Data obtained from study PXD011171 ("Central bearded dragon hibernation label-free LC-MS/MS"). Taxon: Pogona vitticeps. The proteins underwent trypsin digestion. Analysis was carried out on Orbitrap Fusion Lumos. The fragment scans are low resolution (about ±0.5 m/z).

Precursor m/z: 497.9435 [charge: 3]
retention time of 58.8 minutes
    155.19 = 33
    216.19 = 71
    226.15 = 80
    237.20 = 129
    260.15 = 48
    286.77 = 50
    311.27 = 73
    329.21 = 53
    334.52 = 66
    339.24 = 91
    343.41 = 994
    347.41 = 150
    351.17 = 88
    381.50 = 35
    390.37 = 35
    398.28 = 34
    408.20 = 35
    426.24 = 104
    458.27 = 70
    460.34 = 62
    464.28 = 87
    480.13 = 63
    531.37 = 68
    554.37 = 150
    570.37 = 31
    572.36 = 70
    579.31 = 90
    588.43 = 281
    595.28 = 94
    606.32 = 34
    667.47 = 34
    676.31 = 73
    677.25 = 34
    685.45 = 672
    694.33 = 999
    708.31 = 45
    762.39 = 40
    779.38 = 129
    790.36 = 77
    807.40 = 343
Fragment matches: [(237.20, "y4²⁺"), (286.77, "y5²⁺"), (343.41, "y6²⁺"), (464.28, "b4"), (554.37, "y5-H2O"), (572.36, "y5"), (579.31, "b5"), (588.43, "b10²⁺"), (676.31, "b6-H2O"), (685.45, "y6"), (694.33, "b6"), (779.38, "a7"), (790.36, "b7-NH3"), (807.40, "b7")]
Putative peptide: NFTTDDLLVRIGK (prob. 99%)
Formula: C66H110N18O21
Mass error: -0.4 ppm
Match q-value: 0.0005
Source protein: Prothrombin (F2, A0A6J0U649)
Organism: Pogona vitticeps
Observed mass: 1490.809 Da